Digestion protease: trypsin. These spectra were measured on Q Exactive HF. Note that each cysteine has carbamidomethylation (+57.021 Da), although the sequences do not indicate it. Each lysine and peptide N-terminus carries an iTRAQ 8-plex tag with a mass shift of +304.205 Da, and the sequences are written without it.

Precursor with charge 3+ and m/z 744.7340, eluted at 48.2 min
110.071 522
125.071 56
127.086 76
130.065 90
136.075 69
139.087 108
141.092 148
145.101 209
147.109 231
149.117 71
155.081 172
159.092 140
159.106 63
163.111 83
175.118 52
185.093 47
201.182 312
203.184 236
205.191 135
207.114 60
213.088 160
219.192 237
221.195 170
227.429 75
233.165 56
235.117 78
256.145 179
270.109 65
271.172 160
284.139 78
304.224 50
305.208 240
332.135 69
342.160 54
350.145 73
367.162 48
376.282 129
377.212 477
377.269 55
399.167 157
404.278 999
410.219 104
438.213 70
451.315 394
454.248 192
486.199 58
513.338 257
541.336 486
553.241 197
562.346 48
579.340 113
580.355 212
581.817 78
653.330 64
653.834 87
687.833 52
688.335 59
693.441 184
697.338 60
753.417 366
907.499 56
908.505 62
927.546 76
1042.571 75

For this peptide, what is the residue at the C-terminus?
Lysine, written K.

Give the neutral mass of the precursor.
Applying (m/z − 1.00728) × 3 yields 2231.180 Da.

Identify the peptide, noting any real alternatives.
VHPDPGPWDSFLEK
Match confidence: 0.99

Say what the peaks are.
H immonium 110.071, internal-PG-CO 127.086, internal-PG 155.081, W immonium 159.092, internal-PD-CO 185.093, internal-PD 213.088, internal-HP 235.117, internal-PW-CO 256.145, internal-DPG 270.109, b(2)++ 271.172, internal-PW 284.139, internal-HPD 350.145, internal-PDPG 367.162, a(1) 376.282, b(4)++ 377.212, internal-PWD 399.167, b(1) 404.278, internal-PGPW 438.213, y(1) 451.315, b(6)++ 454.248, internal-PWDS 486.199, a(2) 513.338, b(2) 541.336, internal-PGPWD 553.241, y(2)-H2O 562.346, y(2) 580.355, b(9)++ 653.330, b(9)++ isotope 653.834, b(10)-H2O++ 687.833, b(10)-H2O++ isotope 688.335, y(3) 693.441, b(4) 753.417, b(6) 907.499, b(6) isotope 908.505, y(5) 927.546, y(6) 1042.571

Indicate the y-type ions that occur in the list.
y1, y2, y3, y5 and y6.

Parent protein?
Sulfotransferase (LOC102183750, A0A452F929), residues 148 to 161.

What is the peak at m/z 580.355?
That's y(2) at m/z 580.355, in other words the last 2 residues (EK), charge 1+.